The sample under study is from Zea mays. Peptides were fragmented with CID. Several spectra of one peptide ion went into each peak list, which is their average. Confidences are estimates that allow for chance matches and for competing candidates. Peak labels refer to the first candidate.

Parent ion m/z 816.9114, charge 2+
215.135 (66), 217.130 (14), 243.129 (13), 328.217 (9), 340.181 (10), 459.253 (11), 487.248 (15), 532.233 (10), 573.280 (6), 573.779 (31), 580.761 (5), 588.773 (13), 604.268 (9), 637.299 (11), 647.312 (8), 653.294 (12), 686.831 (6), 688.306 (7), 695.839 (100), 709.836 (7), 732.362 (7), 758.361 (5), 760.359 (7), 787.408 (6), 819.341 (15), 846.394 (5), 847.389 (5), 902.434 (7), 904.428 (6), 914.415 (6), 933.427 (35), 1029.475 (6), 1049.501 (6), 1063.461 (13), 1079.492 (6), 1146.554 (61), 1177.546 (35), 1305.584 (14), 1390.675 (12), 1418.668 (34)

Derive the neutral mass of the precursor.
Taking the proton mass 1.00728 off the m/z and then multiplying by 2 gives 1631.808 Da.

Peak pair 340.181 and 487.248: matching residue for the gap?
The gap amounts to 147.067; the matching residue is phenylalanine (F) at residue mass 147.068.

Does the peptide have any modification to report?
None to report.

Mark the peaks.
695.839 (y12++), 215.135 (y2), 1146.554 (y10), 1418.668 (b12), 573.779 (y10++), 487.248 (b4), 1305.584 (b11), 243.129 (b2), 1390.675 (y12), 653.294 (b11++), 459.253 (a4), 340.181 (b3), 328.217 (y3), 604.268 (PFPFD internal), 647.312 (y11++), 732.362 (PFPFDK internal), 709.836 (b12++), 902.434 (y8), 760.359 (y13++), 787.408 (y7), 1049.501 (y9), 686.831 (y12-H2O++), 758.361 (b13++), 847.389 (b7 M+1), 846.394 (b7)

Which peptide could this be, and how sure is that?
1. LEPFPFDKDTDLPV, high